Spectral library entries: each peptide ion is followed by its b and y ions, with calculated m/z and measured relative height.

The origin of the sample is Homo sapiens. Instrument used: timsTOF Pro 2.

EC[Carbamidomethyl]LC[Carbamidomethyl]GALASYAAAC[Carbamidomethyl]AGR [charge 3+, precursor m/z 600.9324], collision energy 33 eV
303.178 0.684 <y3>; 463.208 0.289 <y4>; 534.245 1.000 <y5>;
563.195 0.145 <b4>; 605.282 0.895 <y6>; 620.217 0.355 <b5>;
676.320 0.698 <y7>; 691.254 0.632 <b6>; 804.338 0.158 <b7>;
839.383 0.434 <y8>; 926.415 0.276 <y9>; 962.407 0.382 <b9>;
997.452 0.355 <y10>

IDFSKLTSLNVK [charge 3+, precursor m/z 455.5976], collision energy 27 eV
446.742 0.356 <b8(2+)>; 473.308 0.315 <y4>; 560.340 0.356 <y5>;
626.351 0.822 <y11(2+)>; 661.388 1.000 <y6>; 774.472 0.329 <y7>;
902.567 0.137 <y8>

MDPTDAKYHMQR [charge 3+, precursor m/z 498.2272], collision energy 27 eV
286.142 0.415 <y4(2+)>; 303.178 0.337 <y2>; 367.674 0.259 <y5(2+)>;
431.721 0.373 <y6(2+)>; 434.218 0.420 <y3>; 467.240 0.404 <y7(2+)>;
524.753 0.290 <y8(2+)>; 571.277 0.694 <y4>; 575.277 0.824 <y9(2+)>;
623.804 1.000 <y10(2+)>; 681.317 0.130 <y11(2+)>; 734.340 0.658 <y5>;
862.435 0.487 <y6>; 933.472 0.223 <y7>; 1048.499 0.119 <y8>;
1149.547 0.181 <y9>

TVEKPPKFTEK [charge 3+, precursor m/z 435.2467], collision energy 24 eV
375.213 0.261 <y6(2+)>; 377.203 0.307 <y3>; 423.740 1.000 <y7(2+)>;
487.787 0.216 <y8(2+)>; 514.792 0.182 <b9(2+)>; 524.271 0.455 <y4>;
552.308 0.506 <y9(2+)>; 601.843 0.153 <y10(2+)>; 652.366 0.153 <y5>;
749.419 0.426 <y6>; 846.472 0.574 <y7>; 974.567 0.261 <y8>

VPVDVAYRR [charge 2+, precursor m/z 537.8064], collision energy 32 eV
296.197 0.056 <b3>; 411.224 1.000 <b4>; 494.283 0.438 <y3>;
510.292 0.438 <b5>; 565.320 0.309 <y4>; 581.329 0.056 <b6>;
664.389 0.522 <y5>; 744.393 0.146 <b7>; 779.416 0.567 <y6>;
878.484 0.219 <y7>; 900.494 0.275 <b8>; 975.537 0.348 <y8>